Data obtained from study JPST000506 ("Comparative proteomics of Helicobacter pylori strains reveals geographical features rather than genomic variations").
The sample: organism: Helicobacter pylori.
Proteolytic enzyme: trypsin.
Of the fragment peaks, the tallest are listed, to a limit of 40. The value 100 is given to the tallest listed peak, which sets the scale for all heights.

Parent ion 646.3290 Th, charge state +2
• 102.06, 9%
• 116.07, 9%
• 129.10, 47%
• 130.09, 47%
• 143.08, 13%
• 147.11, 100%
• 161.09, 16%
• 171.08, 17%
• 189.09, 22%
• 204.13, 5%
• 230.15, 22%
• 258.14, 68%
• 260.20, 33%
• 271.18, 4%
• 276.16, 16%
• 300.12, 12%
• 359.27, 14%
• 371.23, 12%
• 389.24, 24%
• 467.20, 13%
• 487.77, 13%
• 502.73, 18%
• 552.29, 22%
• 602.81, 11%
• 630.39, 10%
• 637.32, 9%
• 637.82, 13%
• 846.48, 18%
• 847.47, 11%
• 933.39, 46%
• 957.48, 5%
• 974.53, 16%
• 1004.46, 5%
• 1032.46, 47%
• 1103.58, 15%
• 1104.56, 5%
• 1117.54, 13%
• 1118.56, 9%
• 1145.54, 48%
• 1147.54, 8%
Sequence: STEQSERDVIK, very high, 99%
Mods: none | Formula: C52H90N16O22 | Monoisotopic mass: 1290.6416 Da | Error: +1.5 ppm | Intensity explained: 69% | Bond coverage: 7 of 10 | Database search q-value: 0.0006 | Measured neutral mass: 1290.643 Da | Residues whose order the peaks leave open: Q4-E6, R7-D8
Explained peaks: y1 (147.11); y2 (260.20); y3 (359.27); y5 (630.39); y8 (974.53); y8^2 (487.77); y9 (1103.58); y9^2 (552.29); y10^2 (602.81); b2 (189.09); b8 (933.39); b8^2 (467.20); b9 (1032.46); b10 (1145.54); y1-18 (129.10); y1-17 (130.09); b2-18 (171.08); b3-18 (300.12); a2 (161.09); a9 (1004.46); parent-18^2 (637.32); parent-17^2 (637.82); E immonium (102.06)